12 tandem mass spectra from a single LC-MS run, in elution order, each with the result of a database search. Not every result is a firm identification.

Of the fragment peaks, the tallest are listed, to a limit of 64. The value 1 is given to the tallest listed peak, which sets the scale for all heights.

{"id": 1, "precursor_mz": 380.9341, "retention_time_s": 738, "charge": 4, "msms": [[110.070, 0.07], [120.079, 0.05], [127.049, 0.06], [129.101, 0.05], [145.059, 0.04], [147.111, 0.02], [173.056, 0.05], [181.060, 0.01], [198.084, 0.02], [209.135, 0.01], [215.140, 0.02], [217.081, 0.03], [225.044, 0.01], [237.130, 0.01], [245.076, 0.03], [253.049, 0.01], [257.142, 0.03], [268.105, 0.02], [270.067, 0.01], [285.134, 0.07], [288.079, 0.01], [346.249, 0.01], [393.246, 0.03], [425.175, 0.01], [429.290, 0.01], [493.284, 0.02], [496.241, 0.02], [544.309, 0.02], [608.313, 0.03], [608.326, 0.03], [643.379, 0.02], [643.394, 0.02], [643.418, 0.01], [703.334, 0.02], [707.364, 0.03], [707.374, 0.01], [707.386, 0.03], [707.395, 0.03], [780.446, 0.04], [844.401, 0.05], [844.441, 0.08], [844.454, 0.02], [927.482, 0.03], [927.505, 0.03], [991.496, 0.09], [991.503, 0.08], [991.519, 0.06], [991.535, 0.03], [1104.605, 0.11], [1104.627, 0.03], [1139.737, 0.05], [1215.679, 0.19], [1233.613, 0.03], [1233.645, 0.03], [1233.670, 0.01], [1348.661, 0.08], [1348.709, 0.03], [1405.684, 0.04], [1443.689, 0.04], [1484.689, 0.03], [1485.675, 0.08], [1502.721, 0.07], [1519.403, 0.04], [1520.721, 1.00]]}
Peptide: DGDEIFHVDM[+15.9949]AKK
Reliability: confident, 99%
Matched peaks:
110.070 imm(H)
120.079 imm(F)
129.101 y1-H2O
145.059 a2
147.111 y1
173.056 b2
270.067 b3-H2O
288.079 b3
346.249 y3
429.290 y4-CH4SO
493.284 y4
496.241 y8 2+
544.309 y5-CH4SO
608.313 y5
643.379 y6-CH4SO
703.334 y12 2+
707.374 y6
780.446 y7-CH4SO
844.441 y7
927.505 y8-CH4SO
991.503 y8
1104.605 y9
1233.645 y10
1348.661 y11
1405.684 y12
1520.721 prec

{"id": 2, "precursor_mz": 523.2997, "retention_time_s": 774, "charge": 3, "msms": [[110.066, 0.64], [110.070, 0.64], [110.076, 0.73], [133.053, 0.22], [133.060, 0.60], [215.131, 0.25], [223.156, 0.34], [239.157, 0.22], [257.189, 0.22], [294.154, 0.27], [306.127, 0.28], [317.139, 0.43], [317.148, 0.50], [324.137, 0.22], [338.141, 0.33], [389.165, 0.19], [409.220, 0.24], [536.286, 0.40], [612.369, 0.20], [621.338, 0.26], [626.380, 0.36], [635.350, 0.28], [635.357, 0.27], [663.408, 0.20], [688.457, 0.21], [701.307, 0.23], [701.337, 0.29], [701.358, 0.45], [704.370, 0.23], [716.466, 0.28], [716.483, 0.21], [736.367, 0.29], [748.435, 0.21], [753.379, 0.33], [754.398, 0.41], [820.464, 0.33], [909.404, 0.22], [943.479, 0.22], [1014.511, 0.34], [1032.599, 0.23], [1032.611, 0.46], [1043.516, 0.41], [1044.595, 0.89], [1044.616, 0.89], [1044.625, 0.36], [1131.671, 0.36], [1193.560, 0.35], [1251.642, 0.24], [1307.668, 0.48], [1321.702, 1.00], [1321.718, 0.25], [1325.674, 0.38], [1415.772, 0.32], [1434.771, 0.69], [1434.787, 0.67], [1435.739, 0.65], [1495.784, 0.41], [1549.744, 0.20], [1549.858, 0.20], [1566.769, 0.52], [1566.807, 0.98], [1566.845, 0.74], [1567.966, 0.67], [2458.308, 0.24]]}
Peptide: IEGHVVIPRIHPNS
Reliability: probable, 90%
Matched peaks:
110.070 imm(H)
317.148 y3
536.286 b5
626.380 b11 2+
635.350 b6
748.435 b7
820.464 y7
1032.599 y9
1131.671 y10

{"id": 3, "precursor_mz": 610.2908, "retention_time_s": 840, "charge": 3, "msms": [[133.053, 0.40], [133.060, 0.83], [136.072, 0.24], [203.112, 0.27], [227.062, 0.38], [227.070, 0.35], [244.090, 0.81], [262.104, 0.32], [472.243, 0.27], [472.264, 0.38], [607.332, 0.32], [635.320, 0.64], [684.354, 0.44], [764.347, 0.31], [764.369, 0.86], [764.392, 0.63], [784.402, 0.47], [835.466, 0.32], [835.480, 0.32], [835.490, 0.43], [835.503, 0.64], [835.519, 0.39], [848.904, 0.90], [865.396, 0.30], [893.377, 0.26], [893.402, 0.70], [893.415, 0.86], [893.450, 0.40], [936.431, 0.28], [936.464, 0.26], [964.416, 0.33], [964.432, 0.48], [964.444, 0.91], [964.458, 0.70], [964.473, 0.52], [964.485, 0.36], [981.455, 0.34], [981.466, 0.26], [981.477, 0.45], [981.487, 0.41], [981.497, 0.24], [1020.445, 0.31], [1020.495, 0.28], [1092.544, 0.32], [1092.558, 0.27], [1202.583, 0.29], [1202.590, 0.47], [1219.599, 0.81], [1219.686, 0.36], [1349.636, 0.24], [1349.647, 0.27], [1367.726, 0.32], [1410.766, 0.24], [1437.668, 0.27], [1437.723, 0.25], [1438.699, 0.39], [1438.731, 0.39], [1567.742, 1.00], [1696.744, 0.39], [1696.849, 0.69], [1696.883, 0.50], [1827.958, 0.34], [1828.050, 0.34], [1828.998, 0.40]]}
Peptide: RDVTYEEAKQFAEEN
Reliability: confident, 99%
Matched peaks:
133.060 y1
244.090 y2-H2O
262.104 y2
472.243 b4
635.320 b5
684.354 b11 2+
764.347 b6
784.402 b13 2+
848.904 b14 2+
865.396 y7
893.402 b7
936.431 y8
964.432 b8
1092.544 b9
1202.583 b10-H2O
1349.647 b11-H2O
1438.699 b12
1567.742 b13
1696.744 b14

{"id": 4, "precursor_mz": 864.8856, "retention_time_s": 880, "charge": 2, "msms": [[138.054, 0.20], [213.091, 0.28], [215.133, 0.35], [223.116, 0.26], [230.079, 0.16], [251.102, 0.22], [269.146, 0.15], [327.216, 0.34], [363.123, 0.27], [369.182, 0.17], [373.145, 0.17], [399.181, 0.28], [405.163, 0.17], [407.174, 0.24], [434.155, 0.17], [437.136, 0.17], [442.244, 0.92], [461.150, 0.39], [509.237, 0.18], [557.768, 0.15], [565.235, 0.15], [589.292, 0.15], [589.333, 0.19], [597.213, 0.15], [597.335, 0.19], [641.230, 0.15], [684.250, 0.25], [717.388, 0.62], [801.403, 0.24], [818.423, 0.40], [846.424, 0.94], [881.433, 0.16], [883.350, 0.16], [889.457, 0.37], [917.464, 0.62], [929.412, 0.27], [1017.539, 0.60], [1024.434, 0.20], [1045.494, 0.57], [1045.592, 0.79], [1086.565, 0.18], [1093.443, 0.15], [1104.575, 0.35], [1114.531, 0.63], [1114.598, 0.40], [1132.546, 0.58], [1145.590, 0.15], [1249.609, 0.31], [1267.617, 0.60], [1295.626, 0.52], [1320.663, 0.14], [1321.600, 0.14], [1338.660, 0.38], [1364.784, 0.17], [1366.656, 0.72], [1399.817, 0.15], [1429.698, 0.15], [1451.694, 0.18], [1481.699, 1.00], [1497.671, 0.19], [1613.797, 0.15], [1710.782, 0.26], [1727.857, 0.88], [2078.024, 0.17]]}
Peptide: RAVDFQEAQSYADDN
Reliability: confident, 99%
Matched peaks:
230.079 y2-H2O
251.102 internal SY
327.216 b3
363.123 y3
434.155 y4
442.244 b4
557.768 b10-H2O 2+
589.292 b5
597.213 y5
684.250 y6
717.388 b6
818.423 a7
846.424 b7
883.350 y8
889.457 a8
917.464 b8
1045.494 b9
1114.531 b10-H2O
1132.546 b10
1267.617 a11
1295.626 b11
1338.660 a12
1366.656 b12
1481.699 b13

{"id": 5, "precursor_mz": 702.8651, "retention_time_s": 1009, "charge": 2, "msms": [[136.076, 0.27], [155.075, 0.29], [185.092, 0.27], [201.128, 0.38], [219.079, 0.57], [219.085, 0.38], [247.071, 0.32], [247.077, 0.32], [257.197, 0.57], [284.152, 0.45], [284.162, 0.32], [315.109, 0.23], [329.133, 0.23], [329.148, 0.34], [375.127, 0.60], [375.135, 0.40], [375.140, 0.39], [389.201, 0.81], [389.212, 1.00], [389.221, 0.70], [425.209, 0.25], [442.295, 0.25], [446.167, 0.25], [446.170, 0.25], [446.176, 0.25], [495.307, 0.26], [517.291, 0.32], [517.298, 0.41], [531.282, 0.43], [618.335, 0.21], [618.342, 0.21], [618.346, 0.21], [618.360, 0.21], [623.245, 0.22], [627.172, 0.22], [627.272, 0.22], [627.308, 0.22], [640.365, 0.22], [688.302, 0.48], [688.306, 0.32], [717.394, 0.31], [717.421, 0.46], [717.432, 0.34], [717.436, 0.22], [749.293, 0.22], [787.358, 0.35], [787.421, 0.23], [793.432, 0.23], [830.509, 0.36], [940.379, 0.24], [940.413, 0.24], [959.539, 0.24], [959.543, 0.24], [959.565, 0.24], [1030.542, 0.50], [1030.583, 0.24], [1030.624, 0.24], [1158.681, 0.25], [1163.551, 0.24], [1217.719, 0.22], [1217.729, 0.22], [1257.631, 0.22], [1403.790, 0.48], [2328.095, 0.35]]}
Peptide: none found

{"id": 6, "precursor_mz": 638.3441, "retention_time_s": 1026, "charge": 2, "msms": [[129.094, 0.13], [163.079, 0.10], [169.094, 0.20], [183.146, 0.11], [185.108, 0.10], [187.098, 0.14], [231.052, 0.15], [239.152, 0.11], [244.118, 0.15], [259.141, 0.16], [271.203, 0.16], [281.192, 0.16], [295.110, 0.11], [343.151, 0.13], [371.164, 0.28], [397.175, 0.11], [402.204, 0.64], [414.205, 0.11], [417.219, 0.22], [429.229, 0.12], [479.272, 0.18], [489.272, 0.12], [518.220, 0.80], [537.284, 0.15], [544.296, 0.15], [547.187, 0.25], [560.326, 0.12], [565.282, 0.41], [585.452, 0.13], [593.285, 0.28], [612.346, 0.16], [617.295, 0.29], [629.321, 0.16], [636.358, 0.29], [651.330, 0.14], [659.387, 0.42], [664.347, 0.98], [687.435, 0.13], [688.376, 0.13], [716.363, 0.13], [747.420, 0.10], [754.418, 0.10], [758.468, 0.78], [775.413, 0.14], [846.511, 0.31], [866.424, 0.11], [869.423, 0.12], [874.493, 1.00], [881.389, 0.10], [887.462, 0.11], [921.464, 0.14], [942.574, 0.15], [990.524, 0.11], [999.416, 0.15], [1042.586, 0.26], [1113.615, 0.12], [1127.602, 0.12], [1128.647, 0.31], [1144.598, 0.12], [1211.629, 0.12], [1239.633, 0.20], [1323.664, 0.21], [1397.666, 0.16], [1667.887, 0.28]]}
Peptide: AHLDGAVPIPAASG
Reliability: probable, 90%
Matched peaks:
402.204 y5
537.284 a6
565.282 b6
612.346 y7
636.358 a7
664.347 b7
874.493 b9
1042.586 b11
1113.615 b12

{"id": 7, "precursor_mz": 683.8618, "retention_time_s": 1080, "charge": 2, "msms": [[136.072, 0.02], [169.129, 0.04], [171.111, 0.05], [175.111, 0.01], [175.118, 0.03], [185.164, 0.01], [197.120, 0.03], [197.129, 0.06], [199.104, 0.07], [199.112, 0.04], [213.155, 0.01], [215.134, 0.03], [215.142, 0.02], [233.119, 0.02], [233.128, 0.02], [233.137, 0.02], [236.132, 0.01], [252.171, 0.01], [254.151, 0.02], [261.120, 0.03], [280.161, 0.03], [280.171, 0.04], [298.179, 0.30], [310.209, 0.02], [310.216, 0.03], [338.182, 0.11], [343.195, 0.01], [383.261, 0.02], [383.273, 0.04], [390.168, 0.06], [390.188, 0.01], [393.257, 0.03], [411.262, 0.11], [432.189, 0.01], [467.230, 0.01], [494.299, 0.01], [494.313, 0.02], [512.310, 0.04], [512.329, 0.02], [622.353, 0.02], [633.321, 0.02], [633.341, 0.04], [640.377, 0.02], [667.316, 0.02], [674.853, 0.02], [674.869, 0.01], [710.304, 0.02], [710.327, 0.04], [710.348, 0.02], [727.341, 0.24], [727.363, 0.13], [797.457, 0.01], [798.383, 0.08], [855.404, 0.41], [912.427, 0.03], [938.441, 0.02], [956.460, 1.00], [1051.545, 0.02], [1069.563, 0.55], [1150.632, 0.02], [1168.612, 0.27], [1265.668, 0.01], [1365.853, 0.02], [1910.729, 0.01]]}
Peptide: no peptide assigned

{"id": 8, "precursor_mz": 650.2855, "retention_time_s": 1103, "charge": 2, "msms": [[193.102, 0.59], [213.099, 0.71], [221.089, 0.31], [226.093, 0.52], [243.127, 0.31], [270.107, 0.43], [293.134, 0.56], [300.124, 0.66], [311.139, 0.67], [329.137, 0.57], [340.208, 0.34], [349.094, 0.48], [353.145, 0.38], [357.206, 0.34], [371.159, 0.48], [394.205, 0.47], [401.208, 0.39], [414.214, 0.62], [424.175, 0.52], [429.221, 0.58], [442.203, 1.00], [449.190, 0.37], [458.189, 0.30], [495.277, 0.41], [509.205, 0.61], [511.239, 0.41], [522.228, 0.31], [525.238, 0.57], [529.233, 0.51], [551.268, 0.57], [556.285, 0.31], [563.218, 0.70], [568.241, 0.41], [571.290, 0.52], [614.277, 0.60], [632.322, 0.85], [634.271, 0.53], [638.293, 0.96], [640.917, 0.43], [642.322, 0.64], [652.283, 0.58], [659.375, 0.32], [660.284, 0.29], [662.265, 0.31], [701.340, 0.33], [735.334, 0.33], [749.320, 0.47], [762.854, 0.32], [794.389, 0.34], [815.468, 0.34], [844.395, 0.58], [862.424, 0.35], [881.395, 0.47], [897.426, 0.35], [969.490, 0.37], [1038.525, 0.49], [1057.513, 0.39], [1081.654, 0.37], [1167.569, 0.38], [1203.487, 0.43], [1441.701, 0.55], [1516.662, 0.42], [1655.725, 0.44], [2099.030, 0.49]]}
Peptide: GYPDSAASLSTCAG
Reliability: likely, 80%
Matched peaks:
193.102 a2
221.089 b2
300.124 b3-H2O
551.268 y6
638.293 y7
662.265 b7
749.320 b8
844.395 b9-H2O
862.424 b9

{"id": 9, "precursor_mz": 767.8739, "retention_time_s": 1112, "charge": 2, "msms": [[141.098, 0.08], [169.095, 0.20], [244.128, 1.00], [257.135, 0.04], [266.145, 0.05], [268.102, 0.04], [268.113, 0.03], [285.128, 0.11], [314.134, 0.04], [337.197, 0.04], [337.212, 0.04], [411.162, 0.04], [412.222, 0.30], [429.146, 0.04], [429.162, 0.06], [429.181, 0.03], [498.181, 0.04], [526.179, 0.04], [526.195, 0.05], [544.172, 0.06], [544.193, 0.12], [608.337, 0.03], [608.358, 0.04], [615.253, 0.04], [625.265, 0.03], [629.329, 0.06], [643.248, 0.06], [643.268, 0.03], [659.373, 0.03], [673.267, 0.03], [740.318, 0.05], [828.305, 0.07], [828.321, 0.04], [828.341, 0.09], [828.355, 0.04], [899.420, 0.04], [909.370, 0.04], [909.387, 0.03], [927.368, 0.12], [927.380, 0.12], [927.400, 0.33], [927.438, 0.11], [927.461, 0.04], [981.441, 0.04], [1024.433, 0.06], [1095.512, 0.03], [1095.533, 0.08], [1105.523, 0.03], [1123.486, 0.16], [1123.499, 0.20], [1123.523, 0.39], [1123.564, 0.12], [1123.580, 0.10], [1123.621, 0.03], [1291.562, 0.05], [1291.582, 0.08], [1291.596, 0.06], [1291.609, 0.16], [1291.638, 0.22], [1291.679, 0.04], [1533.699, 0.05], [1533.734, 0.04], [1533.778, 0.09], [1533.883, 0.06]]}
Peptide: FHPDTDDVPVPAPAG
Reliability: probable, 90%
Matched peaks:
244.128 y3
257.135 a2
266.145 internal PAP
314.134 internal PDT
429.162 internal PDTD
544.193 internal PDTDD
608.337 y7
643.248 internal PDTDDV
909.370 b8-H2O
927.380 b8
1024.433 b9
1095.512 a10
1123.499 b10
1291.596 b12

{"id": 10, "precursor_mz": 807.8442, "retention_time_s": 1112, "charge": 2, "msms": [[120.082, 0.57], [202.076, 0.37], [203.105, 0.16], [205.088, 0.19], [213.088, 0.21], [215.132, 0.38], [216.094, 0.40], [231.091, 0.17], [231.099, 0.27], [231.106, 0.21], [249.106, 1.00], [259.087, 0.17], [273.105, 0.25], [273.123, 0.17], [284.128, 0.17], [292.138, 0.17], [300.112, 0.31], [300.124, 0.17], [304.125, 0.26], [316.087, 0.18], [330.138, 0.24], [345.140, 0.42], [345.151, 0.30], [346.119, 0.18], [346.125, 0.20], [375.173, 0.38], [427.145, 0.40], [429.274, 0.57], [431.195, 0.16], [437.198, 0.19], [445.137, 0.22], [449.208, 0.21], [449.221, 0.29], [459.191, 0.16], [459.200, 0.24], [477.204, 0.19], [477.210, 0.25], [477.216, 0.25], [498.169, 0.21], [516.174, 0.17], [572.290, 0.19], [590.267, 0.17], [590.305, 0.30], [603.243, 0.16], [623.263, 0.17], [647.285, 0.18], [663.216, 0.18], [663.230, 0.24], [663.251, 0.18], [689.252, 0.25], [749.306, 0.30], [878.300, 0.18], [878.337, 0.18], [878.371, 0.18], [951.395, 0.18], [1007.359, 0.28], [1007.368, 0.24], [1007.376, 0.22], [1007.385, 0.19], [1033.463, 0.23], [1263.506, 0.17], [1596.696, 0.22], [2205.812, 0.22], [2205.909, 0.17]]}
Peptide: GFSGGAIECETAENTE
Reliability: probable, 90%
Matched peaks:
120.082 imm(F)
231.099 y2-H2O
249.106 y2
273.123 internal SGGA
292.138 b3
345.140 y3-H2O
346.125 y3-NH3
449.221 a6
459.200 b6-H2O
477.210 b6
572.290 b7-H2O
590.305 b7
878.337 y8-H2O
951.395 b10
1007.359 y9-H2O

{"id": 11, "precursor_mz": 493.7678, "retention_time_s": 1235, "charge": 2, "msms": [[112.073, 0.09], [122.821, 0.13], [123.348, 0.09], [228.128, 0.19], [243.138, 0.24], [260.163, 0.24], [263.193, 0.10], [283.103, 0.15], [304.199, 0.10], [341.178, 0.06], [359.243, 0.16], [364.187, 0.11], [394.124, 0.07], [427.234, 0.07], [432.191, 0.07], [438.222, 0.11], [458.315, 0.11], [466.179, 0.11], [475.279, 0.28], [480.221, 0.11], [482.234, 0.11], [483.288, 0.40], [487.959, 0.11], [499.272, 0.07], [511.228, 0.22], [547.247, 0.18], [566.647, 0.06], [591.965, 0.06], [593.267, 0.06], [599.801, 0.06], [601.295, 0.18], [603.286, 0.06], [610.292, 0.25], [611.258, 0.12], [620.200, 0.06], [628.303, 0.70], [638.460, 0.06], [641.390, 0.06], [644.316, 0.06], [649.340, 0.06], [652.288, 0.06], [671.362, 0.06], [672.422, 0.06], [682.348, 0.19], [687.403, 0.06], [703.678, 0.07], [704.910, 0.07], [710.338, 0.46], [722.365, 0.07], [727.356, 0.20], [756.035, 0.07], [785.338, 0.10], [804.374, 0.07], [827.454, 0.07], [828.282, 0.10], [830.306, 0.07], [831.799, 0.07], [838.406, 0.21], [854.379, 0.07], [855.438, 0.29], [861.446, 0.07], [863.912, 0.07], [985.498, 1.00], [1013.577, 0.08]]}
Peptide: VEEGNVVQL
Reliability: likely, 75%
Other possibilities: EVRNEVQL [unlikely, 5%]; LEQQEVQL [unlikely, 5%]
More than one peptide fits the precursor and some of the fragments.
Matched peaks for the first candidate:
243.138 y2-NH3
260.163 y2
359.243 y3
458.315 y4
511.228 b5-H2O
610.292 b6-H2O
611.258 b6-NH3
628.303 b6
710.338 b7-NH3
727.356 b7
838.406 b8-NH3
855.438 b8

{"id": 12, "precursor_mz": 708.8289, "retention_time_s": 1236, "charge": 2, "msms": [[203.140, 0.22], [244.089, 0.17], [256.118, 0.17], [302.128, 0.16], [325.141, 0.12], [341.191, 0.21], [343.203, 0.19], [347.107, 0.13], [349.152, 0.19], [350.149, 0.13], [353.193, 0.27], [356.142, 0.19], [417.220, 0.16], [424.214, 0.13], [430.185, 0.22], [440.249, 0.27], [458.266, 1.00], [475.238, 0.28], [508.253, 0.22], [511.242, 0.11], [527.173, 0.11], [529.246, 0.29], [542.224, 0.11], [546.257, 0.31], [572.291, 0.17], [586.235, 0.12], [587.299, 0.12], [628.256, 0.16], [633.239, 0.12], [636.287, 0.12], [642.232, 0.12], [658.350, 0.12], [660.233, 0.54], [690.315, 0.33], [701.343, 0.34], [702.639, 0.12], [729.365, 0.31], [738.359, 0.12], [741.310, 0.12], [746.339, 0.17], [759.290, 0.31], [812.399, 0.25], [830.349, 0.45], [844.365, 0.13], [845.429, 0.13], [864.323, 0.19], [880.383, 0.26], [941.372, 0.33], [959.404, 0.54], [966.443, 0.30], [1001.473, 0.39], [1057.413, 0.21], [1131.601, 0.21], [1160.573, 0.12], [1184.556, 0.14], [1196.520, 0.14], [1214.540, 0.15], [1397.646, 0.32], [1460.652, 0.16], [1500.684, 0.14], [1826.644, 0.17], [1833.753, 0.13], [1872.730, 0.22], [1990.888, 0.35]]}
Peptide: DDPGSGMVAEPGTIA
Reliability: probable, 90%
Matched peaks:
203.140 y2
343.203 y4-H2O
430.185 internal PGSGM
440.249 y5-H2O
458.266 y5
529.246 internal PGSGMV
587.299 y6
642.232 b7-H2O
658.350 y7
660.233 b7
741.310 b8-H2O
759.290 b8
830.349 b9
941.372 b10-H2O
959.404 b10
1196.520 b13-H2O
1214.540 b13

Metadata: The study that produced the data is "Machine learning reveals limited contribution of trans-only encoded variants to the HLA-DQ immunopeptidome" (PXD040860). The sample was taken from Homo sapiens. HLA-DQ-bound peptides were purified with an HLA-DQ-specific antibody from 16 HLA-homozygous B lymphoblastoid cell lines covering 14 frequent HLA-DQ molecules. The data were used to train and evaluate a peptide presentation predictor and to test whether trans-only HLA-DQ alpha/beta variants contribute to the HLA-DQ immunopeptidome. Each cell line's eluate was fractionated by reversed-phase HPLC, and each fraction was run separately. Conditions of this sample: run type: fraction series; strain: IHW09075; material: HLA-homozygous B lymphoblastoid cells; medium: RPMI with 15% fetal bovine serum and sodium pyruvate; extract: HLA-DQ-bound peptides (SPVL3 antibody affinity eluate); fraction: RP-HPLC fraction 19. The peptides went into the measurement without being digested by a protease. The instrument was TripleTOF 5600.